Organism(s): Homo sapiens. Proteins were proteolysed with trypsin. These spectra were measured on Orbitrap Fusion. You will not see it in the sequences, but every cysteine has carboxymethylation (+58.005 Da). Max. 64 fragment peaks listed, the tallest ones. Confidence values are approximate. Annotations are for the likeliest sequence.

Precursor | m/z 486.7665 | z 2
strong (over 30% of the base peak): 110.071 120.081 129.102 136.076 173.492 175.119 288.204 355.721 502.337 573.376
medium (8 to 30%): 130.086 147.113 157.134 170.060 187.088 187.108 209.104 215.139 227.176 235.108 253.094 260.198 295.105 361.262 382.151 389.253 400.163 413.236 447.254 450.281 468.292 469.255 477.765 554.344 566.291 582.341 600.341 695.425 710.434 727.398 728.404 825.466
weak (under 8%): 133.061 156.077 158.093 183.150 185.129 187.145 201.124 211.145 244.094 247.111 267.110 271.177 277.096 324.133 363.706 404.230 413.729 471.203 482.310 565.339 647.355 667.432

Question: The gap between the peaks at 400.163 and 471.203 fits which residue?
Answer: Gap of 71.040 observed, consistent with residue mass 71.037 for alanine (A).

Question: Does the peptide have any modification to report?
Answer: No modifications to list.

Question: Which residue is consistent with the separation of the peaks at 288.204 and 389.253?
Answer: With a residue mass of 101.048, threonine (T) matches the gap of 101.049.

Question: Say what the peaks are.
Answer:
| m/z | ion |
|---|---|
| 175.119 | y1 |
| 288.204 | y2 |
| 389.253 | y3 |
| 502.337 | y4 |
| 573.376 | y5 |
| 710.434 | y6 |
| 355.721 | y6²⁺ |
| 825.466 | y7 |
| 413.236 | y7²⁺ |
| 400.163 | b3 |
| 471.203 | b4 |
| 158.093 | y1-NH3 |
| 271.177 | y2-NH3 |
| 404.230 | y7-H2O²⁺ |
| 382.151 | b3-H2O |
| 235.108 | a2 |
| 477.765 | precursor-H2O²⁺ |
| 157.134 | int. AL-CO |
| 185.129 | int. AL |
| 187.145 | int. LT-CO |
| 209.104 | int. HA |
| 215.139 | int. LT |
| 253.094 | int. DH |
| 324.133 | int. DHA |
| 110.071 | imm. H |
| 120.081 | imm. F |

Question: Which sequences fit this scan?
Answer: FDHALTLR, 0.99

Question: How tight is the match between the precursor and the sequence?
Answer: Calculated m/z: 486.7667; error: -0.4 ppm.

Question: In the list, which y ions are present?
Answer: y1, y2, y3, y4, y5, y6 and y7.